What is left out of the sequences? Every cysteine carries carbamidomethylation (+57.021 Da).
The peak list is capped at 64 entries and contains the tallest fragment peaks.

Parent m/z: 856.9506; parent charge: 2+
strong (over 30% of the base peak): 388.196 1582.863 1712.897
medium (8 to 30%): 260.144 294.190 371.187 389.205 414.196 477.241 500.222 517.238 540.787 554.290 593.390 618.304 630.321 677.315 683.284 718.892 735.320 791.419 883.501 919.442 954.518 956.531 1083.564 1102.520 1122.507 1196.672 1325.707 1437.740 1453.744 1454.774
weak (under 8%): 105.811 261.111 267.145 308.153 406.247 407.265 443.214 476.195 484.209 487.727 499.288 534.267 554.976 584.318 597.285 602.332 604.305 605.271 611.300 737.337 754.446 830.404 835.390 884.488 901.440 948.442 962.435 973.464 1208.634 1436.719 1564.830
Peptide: MKQELEAEYLAIFK [very high, 99%]
PTMs: none | Molecular formula: C79H125N17O23S | Calculated mass: 1711.8855 Da | Matched intensity: 37% | Measured neutral mass: 1711.887 Da | Order not shown by the fragments: I12-K14
Fragment annotation: 407.265 y3, 754.446 y6, 883.501 y7, 954.518 y8, 1083.564 y9, 1196.672 y10, 1325.707 y11, 1453.744 y12, 791.419 y13++, 260.144 b2, 388.196 b3, 517.238 b4, 630.321 b5, 830.404 b7, 1122.507 b9, 618.304 b10++, 1436.719 y12-NH3, 1564.830 y13-NH3, 500.222 b4-NH3, 602.332 a5, 443.214 int. ELEA, 499.288 int. KQEL

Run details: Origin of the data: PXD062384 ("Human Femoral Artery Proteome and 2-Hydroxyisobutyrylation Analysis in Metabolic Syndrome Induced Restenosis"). Sample species: Homo sapiens. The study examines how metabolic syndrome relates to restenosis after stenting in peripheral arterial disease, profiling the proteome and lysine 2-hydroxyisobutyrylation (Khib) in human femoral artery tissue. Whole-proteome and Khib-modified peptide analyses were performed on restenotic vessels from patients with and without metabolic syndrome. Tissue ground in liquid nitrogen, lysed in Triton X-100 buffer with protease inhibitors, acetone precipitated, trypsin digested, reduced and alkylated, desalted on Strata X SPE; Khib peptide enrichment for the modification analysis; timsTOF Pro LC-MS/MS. enzyme=trypsin. Measured on timsTOF Pro. Multiply charged fragments may be listed at their singly charged m/z, since the data were charge-deconvoluted.